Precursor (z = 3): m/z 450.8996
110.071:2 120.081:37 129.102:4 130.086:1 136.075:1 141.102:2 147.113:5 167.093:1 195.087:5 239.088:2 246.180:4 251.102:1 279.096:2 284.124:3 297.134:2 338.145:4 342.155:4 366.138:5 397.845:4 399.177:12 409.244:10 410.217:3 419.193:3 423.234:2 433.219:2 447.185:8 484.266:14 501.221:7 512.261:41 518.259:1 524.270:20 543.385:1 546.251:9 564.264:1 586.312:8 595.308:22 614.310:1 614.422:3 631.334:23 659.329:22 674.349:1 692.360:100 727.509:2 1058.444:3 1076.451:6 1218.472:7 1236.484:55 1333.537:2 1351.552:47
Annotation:
110.071: Imm-H
120.081: Imm-F
129.102: y1-H2O+
130.086: y1-NH3+
136.075: Imm-Y
147.113: y1+
167.093: a2+
195.087: b2+
246.180: y2+
251.102: internal N[Deamidated]Y-CO
279.096: internal N[Deamidated]Y
284.124: internal PAN[Deamidated]
342.155: b3+
399.177: b4+
409.244: y3+
447.185: internal PAN[Deamidated]Y
484.266: a5+
512.261: b5+
524.270: y4+
546.251: internal PAN[Deamidated]YV
595.308: y5+
631.334: a6+
659.329: b6+
692.360: y6+
Possible peptides:
#1 GHFGLFPAN[Deamidated]YVK | 99%
Formula: C66H91N15O16; Cleavages seen: 10 of 11; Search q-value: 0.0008; From protein: Hematopoietic lineage cell-specific protein (Hcls1, P49710); Location: 473-484; Organism: Mus musculus; Order not shown by the fragments: G1-H2

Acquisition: In terms of species, the sample is from Mus musculus. Sample details: material: CD4+ effector T cells; extract: Strep-Tactin affinity purification of PD-1 complexes. Proteins were digested with trypsin. Instrument = Orbitrap Fusion Lumos. Fragment m/z values are singly charged equivalents where a charge could be assigned, and as recorded otherwise.